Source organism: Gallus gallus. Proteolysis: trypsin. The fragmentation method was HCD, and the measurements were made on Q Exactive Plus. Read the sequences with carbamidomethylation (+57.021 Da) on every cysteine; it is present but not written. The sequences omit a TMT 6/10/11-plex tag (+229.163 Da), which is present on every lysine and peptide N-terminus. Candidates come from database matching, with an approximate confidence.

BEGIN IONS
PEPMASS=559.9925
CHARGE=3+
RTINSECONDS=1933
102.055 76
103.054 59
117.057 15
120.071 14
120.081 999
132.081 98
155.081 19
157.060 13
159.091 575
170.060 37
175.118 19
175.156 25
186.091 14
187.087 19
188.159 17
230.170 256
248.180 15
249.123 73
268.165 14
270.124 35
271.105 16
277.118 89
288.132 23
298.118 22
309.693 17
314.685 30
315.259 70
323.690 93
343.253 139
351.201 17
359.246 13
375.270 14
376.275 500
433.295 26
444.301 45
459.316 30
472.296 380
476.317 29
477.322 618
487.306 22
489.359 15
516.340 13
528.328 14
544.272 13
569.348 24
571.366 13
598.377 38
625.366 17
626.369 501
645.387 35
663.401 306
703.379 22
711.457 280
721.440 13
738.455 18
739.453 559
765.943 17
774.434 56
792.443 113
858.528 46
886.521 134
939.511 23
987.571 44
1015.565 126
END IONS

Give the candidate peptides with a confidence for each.
IEPGLFEWTK (0.99)

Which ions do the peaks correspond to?
mz,ion
102.055,E immonium
120.081,F immonium
155.081,int. PG
159.091,W immonium
230.170,cleaved tag
249.123,int. FE-CO
268.165,int. PGL
270.124,int. WT-H2O
277.118,int. FE
288.132,int. WT
315.259,a1
323.690,y3-NH3++
343.253,b1
359.246,y1-NH3
376.275,y1
444.301,a2
459.316,y2-H2O
472.296,b2
477.322,y2
544.272,int. PGLFE
569.348,b3
598.377,a4
626.369,b4
645.387,y3-H2O
663.401,y3
711.457,a5
721.440,b5-H2O
739.453,b5
774.434,y4-H2O
792.443,y4
858.528,a6
886.521,b6
939.511,y5
987.571,a7
1015.565,b7

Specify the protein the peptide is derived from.
Ubiquitin associated and SH3 domain containing B (UBASH3B, A0A8V1ABG4), residues 517 to 526.

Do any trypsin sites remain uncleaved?
Missed cleavages: none.

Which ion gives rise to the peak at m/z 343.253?
The peak at m/z 343.253 is b1: the first residue (I), charge 1+.